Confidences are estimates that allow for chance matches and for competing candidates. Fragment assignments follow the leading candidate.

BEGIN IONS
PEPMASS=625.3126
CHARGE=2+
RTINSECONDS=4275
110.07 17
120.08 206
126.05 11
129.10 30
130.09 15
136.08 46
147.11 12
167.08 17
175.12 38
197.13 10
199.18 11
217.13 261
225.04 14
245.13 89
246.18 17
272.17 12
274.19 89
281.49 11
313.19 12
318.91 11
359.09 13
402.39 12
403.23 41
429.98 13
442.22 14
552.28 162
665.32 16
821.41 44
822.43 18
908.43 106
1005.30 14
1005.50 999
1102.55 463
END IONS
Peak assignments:
| m/z | ion |
|---|---|
| 120.08 | imm(F) |
| 175.12 | y1 |
| 217.13 | a2 |
| 245.13 | b2 |
| 274.19 | y2 |
| 403.23 | y3 |
| 665.32 | y5 |
| 821.41 | y7 |
| 1005.50 | y9 |
| 1102.55 | y10 |
Candidate peptides:
#1 FPPSGVFDEVR (99%)
Error: -2.6 ppm
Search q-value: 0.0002
Protein match: GH13165p (Rsph4a, Q9W1D3)
Position in protein: 143-153
Taxon: Drosophila melanogaster

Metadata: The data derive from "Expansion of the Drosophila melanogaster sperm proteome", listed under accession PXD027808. The sample was taken from Drosophila melanogaster. Proteomic analysis of sperm isolated from seminal vesicles of Drosophila melanogaster males to expand the sperm proteome. Sperm came from 7-day-old virgin and mated males, about 300 males pooled per replicate, with two biological replicates per condition planned. Conditions of this sample: strain: w1118; material: sperm from seminal vesicles; time: 7 days old; medium: cornmeal medium. Digestion enzyme: trypsin. MS/MS acquired on Q Exactive.